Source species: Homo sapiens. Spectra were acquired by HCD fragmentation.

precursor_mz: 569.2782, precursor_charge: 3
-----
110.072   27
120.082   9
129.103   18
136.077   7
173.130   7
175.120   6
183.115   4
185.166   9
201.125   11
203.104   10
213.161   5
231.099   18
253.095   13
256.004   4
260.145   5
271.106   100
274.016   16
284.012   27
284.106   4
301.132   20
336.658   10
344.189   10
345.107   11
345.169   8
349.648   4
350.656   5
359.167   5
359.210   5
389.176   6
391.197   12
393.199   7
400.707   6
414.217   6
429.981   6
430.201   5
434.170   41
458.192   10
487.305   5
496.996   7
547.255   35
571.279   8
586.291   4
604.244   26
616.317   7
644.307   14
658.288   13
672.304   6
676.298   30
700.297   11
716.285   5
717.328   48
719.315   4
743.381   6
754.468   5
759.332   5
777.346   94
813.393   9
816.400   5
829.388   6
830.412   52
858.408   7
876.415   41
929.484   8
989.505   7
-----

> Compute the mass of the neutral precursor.
Result 1704.813 Da; calc: (m/z − 1.00728) × 3.

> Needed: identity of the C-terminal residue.
D, aspartate.

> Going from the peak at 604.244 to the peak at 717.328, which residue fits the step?
That is a gap of 113.084, so it matches leucine or isoleucine (L/I) (residue mass 113.084).

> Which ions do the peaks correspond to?
271.106 y2 +HD; 434.170 y3 +Y; 547.255 y4 +L; 676.298 y5 +E; 777.346 y6 +T; 389.176 y6++; 876.415 y7 +V; 989.505 y8 +L; 260.145 b2 +MK; 604.244 b5 +DND; 717.328 b6 +L; 359.167 b6++; 830.412 b7 +L; 929.484 b8 +V; 253.095 y2-H2O; 658.288 y5-H2O; 759.332 y6-H2O; 858.408 y7-H2O; 700.297 b6-NH3; 350.656 b6-NH3++; 813.393 b7-NH3; 173.130 internal VT-CO; 183.115 internal VT-H2O; 185.166 internal LV-CO; 201.125 internal VT; 203.104 internal TE-CO; 213.161 internal LV; 231.099 internal TE; 301.132 internal YH; 345.107 internal DND; 414.217 internal LYH; 458.192 internal DNDL; 110.072 imm(H); 136.077 imm(Y)

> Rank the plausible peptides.
MKDNDLLVTELYHD, probability 0.98

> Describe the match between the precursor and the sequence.
Theoretical m/z 569.2749; mass error +5.8 ppm.

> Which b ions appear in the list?
b2, b5, b6, b7 and b8.

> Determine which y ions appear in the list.
y2, y3, y4, y5, y6, y7 and y8.